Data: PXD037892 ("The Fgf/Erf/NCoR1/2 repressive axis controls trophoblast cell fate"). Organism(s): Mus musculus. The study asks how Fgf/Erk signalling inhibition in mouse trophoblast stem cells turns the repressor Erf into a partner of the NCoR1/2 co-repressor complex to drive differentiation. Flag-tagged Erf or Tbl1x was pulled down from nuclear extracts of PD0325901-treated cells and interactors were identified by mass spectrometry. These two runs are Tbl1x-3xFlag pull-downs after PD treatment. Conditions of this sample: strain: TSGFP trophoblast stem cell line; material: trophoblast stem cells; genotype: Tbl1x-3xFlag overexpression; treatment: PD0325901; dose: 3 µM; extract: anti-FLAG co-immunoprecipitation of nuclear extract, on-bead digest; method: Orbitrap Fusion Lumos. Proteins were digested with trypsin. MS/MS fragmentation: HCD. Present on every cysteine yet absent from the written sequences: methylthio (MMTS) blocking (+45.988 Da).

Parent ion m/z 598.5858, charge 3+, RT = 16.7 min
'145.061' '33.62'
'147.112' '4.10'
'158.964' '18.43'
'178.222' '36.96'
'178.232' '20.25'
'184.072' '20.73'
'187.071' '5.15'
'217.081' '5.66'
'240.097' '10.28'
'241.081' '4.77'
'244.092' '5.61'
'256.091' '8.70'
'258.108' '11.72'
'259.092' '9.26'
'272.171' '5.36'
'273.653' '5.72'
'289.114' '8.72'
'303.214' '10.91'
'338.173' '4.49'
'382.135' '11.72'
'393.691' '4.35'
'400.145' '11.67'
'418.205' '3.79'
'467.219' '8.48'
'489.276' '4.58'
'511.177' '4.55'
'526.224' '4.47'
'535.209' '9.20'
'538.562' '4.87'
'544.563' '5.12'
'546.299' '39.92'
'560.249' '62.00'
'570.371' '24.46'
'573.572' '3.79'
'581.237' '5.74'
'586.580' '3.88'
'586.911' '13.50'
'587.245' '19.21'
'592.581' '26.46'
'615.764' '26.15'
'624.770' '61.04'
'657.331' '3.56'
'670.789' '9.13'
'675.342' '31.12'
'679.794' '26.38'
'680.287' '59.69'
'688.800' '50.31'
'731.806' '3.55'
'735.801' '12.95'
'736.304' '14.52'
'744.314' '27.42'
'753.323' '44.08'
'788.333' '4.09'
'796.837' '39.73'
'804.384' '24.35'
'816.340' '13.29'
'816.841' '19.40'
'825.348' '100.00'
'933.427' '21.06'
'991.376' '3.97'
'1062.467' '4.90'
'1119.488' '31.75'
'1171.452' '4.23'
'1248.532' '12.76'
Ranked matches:
1. GSGSEQEGEEEEGGERK [99%]
Chemical formula: C68H108N22O35
Theoretical neutral mass: 1792.7347 Da
Bond coverage: 14 of 16
Protein's organism: Mus musculus
Observed mass: 1792.736 Da
Residues the ladder does not order: G1-S2, G14-E15
Labelled peaks: 147.112 (y1), 303.214 (y2), 489.276 (y4), 546.299 (y5), 273.653 (y5++), 675.342 (y6), 338.173 (y6++), 804.384 (y7), 933.427 (y8), 467.219 (y8++), 1062.467 (y9), 1119.488 (y10), 560.249 (y10++), 1248.532 (y11), 624.770 (y11++), 688.800 (y12++), 753.323 (y13++), 796.837 (y14++), 825.348 (y15++), 145.061 (b2), 289.114 (b4), 657.331 (y6-H2O), 393.691 (y7-H2O++), 615.764 (y11-H2O++), 679.794 (y12-H2O++), 680.287 (y12-NH3++), 744.314 (y13-H2O++), 816.340 (y15-H2O++), 816.841 (y15-NH3++), 184.072 (b3-H2O), 400.145 (b5-H2O), 592.581 (precursor-H2O+++), 187.071 (int EG), 217.081 (int SE), 240.097 (int EQ-H2O), 241.081 (int EE-H2O), 244.092 (int EGG), 258.108 (int EQ), 259.092 (int EE)